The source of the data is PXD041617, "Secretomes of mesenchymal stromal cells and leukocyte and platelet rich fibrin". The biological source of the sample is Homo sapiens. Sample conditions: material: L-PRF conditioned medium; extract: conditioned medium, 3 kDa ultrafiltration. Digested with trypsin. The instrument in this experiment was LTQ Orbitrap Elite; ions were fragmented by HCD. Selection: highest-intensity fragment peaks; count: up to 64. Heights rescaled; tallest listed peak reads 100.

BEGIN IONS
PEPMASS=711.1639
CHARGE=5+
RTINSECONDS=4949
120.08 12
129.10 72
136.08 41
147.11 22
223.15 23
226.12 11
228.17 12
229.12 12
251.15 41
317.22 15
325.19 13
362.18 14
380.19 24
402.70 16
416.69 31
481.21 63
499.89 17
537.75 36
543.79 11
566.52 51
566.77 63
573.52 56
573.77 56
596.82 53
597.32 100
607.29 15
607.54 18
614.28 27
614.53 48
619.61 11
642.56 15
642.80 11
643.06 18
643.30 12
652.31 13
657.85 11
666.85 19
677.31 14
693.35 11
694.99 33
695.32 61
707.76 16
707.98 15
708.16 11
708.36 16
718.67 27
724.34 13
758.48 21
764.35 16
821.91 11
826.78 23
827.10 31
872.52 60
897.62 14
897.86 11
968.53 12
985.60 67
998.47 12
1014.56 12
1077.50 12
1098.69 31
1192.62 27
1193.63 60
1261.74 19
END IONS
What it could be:
1. HLEPMSHELPC(cam)GHTQTVQAHYILNGGTLLGLK [99%]
Modifications: carbamidomethylation on C11 | Error: +0.5 ppm | Share of listed intensity explained: 44% | Bond coverage: 15 of 31 | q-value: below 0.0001 | Precursor neutral mass: 3550.783 Da | Specificity: one end was not made by the enzyme
Fragment matches: {"147.11": "y1", "317.22": "y3", "758.48": "y8", "872.52": "y9", "985.60": "y10", "1098.69": "y11", "1261.74": "y12", "251.15": "b2", "380.19": "b3", "695.32": "b6", "416.69": "b7^2+", "481.21": "b8^2+", "537.75": "b9^2+", "694.99": "b18^3+", "1077.50": "b19^2+", "718.67": "b19^3+", "764.35": "b20^3+", "129.10": "y1-H2O", "362.18": "b3-H2O", "677.31": "b6-H2O", "223.15": "a2", "707.76": "parent-NH3^5+", "136.08": "Imm-Y"}